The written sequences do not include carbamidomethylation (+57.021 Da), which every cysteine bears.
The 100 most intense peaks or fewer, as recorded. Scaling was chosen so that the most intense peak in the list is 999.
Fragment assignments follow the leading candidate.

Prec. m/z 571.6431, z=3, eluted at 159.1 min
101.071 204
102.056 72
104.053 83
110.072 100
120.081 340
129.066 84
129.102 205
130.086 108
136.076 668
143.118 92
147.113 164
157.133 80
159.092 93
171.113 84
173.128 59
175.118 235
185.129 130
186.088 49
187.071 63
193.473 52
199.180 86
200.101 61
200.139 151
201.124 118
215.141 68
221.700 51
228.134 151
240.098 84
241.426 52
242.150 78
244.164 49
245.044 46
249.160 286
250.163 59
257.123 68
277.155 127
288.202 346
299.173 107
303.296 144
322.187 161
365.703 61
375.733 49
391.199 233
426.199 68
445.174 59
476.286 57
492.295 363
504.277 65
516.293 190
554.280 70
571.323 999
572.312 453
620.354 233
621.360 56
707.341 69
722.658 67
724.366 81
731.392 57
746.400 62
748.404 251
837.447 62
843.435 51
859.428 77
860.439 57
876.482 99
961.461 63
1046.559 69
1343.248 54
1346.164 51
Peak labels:
* 175.118 = y1
* 322.187 = y2
* 492.295 = y4
* 620.354 = y5
* 748.404 = y6
* 876.482 = y7
* 1046.559 = y9
* 277.155 = b2
* 391.199 = b3
* 504.277 = b4
* 724.366 = b6
* 837.447 = b7
* 731.392 = y6-NH3
* 859.428 = y7-NH3
* 707.341 = b6-NH3
* 249.160 = a2
* 476.286 = a4
* 143.118 = internal GL-CO
* 171.113 = internal GL
* 186.088 = internal QG
* 200.139 = internal IN-CO
* 228.134 = internal IN
* 242.150 = internal LQ
* 257.123 = internal QQ
* 299.173 = internal GLQ
* 101.071 = imm Q
* 120.081 = imm F
* 136.076 = imm Y
* 250.163 = a2 iso1
* 621.360 = y5 iso1
* 860.439 = y7-NH3 iso1
Top hit: YINLYGLQQQGIFR
Reliability: 99%
Mass error: +1.7 ppm | Explained intensity: 50% | Backbone bonds with an ion: 11 of 13 | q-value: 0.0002 | Organism: Homo sapiens | Stretches of unproven order: Y1-I2, G11-I12

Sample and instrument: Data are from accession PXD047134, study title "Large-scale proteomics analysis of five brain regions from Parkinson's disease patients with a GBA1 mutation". Biological source: Homo sapiens. The sample: material: brain tissue; clinical group: control. Proteolysis: trypsin. The instrument was Q Exactive HF, and the fragmentation method was HCD.